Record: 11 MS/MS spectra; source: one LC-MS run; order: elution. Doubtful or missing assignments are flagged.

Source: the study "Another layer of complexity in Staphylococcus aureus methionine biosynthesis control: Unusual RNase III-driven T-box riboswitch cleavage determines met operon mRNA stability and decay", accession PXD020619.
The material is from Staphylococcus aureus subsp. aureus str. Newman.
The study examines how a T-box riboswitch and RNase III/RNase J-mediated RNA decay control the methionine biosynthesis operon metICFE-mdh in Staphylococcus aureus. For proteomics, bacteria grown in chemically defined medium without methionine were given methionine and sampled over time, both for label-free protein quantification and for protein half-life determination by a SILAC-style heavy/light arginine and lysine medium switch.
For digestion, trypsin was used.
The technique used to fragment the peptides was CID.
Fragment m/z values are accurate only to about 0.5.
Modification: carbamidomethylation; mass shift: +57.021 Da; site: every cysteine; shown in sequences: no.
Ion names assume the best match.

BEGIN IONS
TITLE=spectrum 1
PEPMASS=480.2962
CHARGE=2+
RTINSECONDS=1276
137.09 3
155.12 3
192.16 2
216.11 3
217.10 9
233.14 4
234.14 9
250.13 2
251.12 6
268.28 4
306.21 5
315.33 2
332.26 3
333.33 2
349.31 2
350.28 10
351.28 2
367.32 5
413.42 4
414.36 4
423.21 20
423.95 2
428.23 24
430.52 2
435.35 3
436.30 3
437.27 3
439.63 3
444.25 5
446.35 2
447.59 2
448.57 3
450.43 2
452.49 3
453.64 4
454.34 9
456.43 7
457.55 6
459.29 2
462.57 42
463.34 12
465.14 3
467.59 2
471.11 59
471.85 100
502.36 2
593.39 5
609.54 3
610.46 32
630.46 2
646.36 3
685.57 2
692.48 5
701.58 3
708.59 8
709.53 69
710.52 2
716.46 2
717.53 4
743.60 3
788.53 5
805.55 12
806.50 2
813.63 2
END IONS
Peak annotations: 155.12 (y1), 268.28 (y2), 367.32 (y3), 610.46 (y5), 709.53 (y6), 423.21 (y7++), 350.28 (b3), 805.55 (b7), 233.14 (b2-H2O), 234.14 (b2-NH3), 332.26 (b3-H2O), 446.35 (b4-H2O), 788.53 (b7-NH3), 436.30 (a4), 471.11 (p-H2O++), 351.28 (b3 iso1), 710.52 (y6 iso1), 806.50 (b7 iso1)
Peptide call: NK(+8.01)VNEVIK(+8.01) (99%)

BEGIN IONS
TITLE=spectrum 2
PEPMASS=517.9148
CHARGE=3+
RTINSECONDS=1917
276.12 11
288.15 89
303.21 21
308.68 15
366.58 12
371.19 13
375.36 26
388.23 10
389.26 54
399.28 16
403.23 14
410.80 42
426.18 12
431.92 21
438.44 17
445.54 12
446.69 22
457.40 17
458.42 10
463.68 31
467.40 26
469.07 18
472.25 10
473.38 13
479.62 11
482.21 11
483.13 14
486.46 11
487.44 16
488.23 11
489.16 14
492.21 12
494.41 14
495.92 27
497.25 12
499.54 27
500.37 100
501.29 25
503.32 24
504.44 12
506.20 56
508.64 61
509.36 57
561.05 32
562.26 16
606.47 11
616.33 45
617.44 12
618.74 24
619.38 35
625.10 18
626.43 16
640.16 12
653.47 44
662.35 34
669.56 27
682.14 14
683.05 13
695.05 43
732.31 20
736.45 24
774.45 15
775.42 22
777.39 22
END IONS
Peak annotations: 303.21 (y2), 662.35 (y5), 775.42 (y6), 388.23 (y6++), 492.21 (y8++), 653.47 (y11++), 682.14 (y12++), 777.39 (b7), 389.26 (b7++), 561.05 (y9++ or b10++)
Peptide call: (+26.02)-YGGQHAHLTEEQR (65%)

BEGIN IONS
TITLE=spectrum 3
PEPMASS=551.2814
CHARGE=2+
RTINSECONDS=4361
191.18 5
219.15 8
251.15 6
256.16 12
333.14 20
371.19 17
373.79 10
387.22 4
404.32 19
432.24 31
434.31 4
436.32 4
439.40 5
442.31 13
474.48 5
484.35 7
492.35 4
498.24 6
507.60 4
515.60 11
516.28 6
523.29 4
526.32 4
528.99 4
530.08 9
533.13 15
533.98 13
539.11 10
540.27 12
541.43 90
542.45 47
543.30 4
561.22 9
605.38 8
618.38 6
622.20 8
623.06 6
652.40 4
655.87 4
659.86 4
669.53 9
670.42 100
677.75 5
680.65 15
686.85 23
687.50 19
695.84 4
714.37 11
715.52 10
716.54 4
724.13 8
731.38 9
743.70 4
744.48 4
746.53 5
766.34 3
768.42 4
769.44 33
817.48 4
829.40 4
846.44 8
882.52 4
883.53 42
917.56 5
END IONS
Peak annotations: 256.16 (y2), 371.19 (y3), 484.35 (y4), 541.43 (y5), 670.42 (y6), 769.44 (y7), 883.53 (y8), 442.31 (y8++), 219.15 (b2), 333.14 (b3), 432.24 (b4), 561.22 (b5), 618.38 (b6), 731.38 (b7), 846.44 (b8), 917.56 (b9), 523.29 (y5-H2O), 652.40 (y6-H2O), 714.37 (b7-NH3), 829.40 (b8-NH3), 191.18 (a2), 404.32 (a4)
Peptide call: AFNVEGLDAR(+10.01) (99%)

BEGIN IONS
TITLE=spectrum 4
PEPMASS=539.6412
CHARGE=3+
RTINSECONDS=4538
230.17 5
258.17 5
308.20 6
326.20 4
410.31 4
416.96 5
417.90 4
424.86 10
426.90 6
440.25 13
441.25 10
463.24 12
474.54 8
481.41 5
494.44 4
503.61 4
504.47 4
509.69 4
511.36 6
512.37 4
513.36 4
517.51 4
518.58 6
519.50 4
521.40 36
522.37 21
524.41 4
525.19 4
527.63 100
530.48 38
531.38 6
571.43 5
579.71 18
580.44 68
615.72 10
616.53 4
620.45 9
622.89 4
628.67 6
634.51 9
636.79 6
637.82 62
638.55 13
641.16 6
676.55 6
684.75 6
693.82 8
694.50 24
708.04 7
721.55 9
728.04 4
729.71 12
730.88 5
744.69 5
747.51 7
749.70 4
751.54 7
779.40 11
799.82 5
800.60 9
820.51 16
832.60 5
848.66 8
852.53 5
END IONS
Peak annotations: 634.51 (y5), 747.51 (y6), 848.66 (y7), 424.86 (y7++), 481.41 (y8++), 580.44 (y10++), 637.82 (y11++), 694.50 (y12++), 230.17 (b2), 440.25 (b4-H2O)
Peptide call: QTIDPTLTLEDVK(+8.01)K(+8.01) (99%)

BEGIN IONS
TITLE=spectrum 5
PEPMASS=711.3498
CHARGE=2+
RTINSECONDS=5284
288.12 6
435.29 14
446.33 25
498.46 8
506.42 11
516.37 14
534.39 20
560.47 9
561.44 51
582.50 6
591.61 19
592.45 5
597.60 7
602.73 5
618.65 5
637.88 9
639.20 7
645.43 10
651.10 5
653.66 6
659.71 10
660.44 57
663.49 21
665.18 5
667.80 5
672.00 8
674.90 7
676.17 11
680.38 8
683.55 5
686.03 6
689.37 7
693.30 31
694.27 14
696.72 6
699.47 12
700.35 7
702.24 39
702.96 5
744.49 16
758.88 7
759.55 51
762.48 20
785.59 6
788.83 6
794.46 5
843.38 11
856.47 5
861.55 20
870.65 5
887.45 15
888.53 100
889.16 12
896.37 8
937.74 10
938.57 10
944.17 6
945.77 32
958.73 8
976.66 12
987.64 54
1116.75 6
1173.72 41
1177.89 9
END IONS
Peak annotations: 446.33 (y4), 561.44 (y5), 660.44 (y6), 759.55 (y7), 888.53 (y8), 987.64 (y9), 1116.75 (y10), 1173.72 (y11), 637.88 (y12++), 435.29 (b4), 534.39 (b5), 663.49 (b6), 762.48 (b7), 861.55 (b8), 976.66 (b9), 870.65 (y8-H2O), 288.12 (b3-H2O), 516.37 (b5-H2O), 645.43 (b6-H2O), 744.49 (b7-H2O), 506.42 (a5), 702.24 (p-H2O++)
Peptide call: FTGEVEVVDGGFR(+10.01) (99%)

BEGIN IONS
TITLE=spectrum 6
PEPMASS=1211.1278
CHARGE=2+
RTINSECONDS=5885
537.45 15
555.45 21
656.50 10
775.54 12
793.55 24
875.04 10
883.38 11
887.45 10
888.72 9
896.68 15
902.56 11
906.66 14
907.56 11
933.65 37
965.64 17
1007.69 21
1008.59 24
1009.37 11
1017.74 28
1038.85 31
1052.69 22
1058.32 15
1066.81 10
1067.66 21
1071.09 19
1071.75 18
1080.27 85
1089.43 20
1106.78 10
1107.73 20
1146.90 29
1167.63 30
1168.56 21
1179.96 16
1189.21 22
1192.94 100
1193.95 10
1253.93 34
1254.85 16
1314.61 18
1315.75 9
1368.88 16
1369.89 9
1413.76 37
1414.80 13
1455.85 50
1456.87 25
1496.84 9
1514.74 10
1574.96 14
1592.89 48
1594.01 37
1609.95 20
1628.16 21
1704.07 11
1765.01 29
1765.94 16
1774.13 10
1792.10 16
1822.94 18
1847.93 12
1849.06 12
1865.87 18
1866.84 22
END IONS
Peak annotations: 555.45 (y5), 656.50 (y6), 793.55 (y7), 906.66 (y8), 1007.69 (y9), 1106.78 (y10), 1253.93 (y11), 1368.88 (y12), 1455.85 (y13), 1592.89 (y14), 1792.10 (y16), 896.68 (y16++), 1017.74 (y18++), 965.64 (b9), 1052.69 (b10), 1167.63 (b11), 1314.61 (b12), 1413.76 (b13), 1514.74 (b14), 1765.01 (b16), 1865.87 (b17), 933.65 (b17++), 1038.85 (b19++), 537.45 (y5-H2O), 775.54 (y7-H2O), 1574.96 (y14-H2O), 1496.84 (b14-H2O), 1609.95 (b15-H2O), 1847.93 (b17-H2O), 1080.27 (b20-H2O++), 1168.56 (b11 iso1), 1254.85 (y11 iso1), 1315.75 (b12 iso1), 1369.89 (y12 iso1), 1414.80 (b13 iso1), 1456.87 (y13 iso1), 1594.01 (y14 iso1), 1765.94 (b16 iso1), 1849.06 (b17-H2O iso1), 1866.84 (b17 iso1)
Peptide call: ATVDEIAQHSDFVTLHTPLTPK at M+1 (99%)

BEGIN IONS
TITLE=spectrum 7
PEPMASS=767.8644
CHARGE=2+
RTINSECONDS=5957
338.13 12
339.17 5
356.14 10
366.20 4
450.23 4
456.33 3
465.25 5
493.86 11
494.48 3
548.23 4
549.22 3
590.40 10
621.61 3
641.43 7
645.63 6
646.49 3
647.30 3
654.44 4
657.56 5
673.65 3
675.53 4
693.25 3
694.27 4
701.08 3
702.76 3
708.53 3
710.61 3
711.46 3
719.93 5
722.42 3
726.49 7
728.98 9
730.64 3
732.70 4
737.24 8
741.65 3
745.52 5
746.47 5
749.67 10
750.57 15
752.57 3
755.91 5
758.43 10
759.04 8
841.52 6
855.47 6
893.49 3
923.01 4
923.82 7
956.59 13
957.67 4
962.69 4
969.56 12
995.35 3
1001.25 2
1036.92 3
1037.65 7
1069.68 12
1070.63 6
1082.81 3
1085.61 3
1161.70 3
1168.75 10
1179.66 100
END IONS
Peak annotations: 450.23 (y4), 726.49 (y6), 855.47 (y7), 969.56 (y8), 1179.66 (y10), 590.40 (y10++), 356.14 (b3), 1085.61 (b9), 1161.70 (y10-H2O), 338.13 (b3-H2O), 548.23 (b5-H2O), 759.04 (p-H2O++)
Peptide call: (+26.02)-NSQPLNEYIDGMK (80%)

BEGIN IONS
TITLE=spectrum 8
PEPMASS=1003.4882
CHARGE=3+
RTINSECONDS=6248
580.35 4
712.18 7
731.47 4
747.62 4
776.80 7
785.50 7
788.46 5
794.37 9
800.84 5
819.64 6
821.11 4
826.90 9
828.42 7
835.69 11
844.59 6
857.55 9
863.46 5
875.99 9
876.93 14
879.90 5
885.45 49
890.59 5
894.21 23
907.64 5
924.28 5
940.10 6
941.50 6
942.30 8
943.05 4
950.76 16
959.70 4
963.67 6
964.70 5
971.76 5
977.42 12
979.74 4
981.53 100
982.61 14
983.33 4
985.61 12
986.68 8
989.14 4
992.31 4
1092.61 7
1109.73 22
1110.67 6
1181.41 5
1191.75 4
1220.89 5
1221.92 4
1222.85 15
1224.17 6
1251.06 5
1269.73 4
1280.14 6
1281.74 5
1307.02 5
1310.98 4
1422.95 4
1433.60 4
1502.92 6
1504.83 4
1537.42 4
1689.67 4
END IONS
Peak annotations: 981.53 (y9), 1109.73 (y10), 1222.85 (y11), 1422.95 (y13), 971.76 (y17++), 794.37 (b9), 844.59 (b16++), 894.21 (b17++), 950.76 (b18++), 1092.61 (y10-NH3), 835.69 (b16-H2O++), 982.61 (y9 iso1), 1110.67 (y10 iso1)
Peptide call: NNAGTGHAALCELNYTVLQPDGSIDIEK(+8.01) (90%)

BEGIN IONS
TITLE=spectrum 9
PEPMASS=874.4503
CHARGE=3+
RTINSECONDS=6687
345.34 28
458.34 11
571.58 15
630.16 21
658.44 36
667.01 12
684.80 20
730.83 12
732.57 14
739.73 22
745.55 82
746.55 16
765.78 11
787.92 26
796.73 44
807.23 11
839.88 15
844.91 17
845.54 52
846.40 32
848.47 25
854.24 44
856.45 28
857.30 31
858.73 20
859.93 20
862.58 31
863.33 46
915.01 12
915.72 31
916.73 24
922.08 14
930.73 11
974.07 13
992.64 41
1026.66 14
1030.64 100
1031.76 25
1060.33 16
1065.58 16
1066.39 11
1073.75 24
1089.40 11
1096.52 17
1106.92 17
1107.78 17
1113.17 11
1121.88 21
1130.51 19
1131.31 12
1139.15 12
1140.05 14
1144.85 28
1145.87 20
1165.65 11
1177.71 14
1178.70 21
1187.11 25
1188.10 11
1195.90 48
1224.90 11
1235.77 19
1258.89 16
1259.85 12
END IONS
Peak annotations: 345.34 (y3), 571.58 (y5), 658.44 (y6), 745.55 (y7), 858.73 (y8), 915.72 (y9), 1030.64 (y10), 1144.85 (y11), 1258.89 (y12), 630.16 (y12++), 732.57 (b6), 845.54 (b7), 992.64 (b8), 1235.77 (b10), 739.73 (b12++), 796.73 (b13++), 854.24 (b14++), 1195.90 (b21++), 1073.75 (b19-H2O++), 458.34 (y4 or y9++), 1139.15 (b20++ or y20-H2O++), 746.55 (y7 iso1), 846.40 (b7 iso1), 1031.76 (y10 iso1), 1145.87 (y11 iso1), 1259.85 (y12 iso1)
Peptide call: KPTQNYIFNEQNNN(+0.98)GLSSLIIGR (95%)

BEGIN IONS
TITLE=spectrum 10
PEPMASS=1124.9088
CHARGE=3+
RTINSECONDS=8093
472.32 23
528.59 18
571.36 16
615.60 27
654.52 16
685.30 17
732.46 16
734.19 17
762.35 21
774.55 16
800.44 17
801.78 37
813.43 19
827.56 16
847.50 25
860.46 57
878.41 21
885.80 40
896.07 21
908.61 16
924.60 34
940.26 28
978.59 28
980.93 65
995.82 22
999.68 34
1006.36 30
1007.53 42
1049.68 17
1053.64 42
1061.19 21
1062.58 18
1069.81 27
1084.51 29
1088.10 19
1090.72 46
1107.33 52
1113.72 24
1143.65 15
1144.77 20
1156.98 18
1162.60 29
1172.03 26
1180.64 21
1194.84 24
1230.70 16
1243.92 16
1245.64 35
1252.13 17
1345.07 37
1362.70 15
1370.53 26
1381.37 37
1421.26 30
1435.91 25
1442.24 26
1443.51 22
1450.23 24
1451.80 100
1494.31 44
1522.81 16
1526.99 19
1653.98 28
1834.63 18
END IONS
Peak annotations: 472.32 (y4), 571.36 (y5), 685.30 (y6), 885.80 (y8), 1069.81 (y10), 860.46 (y16++), 896.07 (y17++), 924.60 (y18++), 1006.36 (y19++), 1194.84 (y22++), 1245.64 (y23++), 1362.70 (b13), 1653.98 (b16), 827.56 (b16++), 1345.07 (b26++)
Peptide call: ANSNLLN(+0.98)GVTVDYYGAPTPVQQLASINVPEAR (50%) or ANSN(+0.98)LLNGVTVDYYGAPTPVQQLASINVPEAR (10%) or AN(+0.98)SNLLNGVTVDYYGAPTPVQQLASINVPEAR (10%)

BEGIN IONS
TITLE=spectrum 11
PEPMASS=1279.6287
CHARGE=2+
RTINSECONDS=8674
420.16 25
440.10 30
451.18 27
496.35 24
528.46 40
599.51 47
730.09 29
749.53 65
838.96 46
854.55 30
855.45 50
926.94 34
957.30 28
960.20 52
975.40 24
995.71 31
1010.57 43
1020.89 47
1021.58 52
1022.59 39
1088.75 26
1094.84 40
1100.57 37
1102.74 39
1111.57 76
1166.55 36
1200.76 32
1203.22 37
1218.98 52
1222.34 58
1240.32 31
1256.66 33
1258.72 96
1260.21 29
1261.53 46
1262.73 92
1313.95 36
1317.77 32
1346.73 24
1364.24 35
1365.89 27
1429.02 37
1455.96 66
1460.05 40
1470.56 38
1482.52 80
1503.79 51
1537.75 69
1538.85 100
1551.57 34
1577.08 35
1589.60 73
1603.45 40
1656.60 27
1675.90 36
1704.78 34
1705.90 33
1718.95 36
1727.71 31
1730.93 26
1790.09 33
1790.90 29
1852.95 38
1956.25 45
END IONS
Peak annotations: 854.55 (y7), 1010.57 (y9), 1111.57 (y10), 1537.75 (y14), 528.46 (b5), 599.51 (b6), 1021.58 (b9), 1100.57 (b10-H2O), 1022.59 (b9 iso1)
Peptide call: (+26.02)-AGLFLAMQYPSEITGVTNADFMR (40%)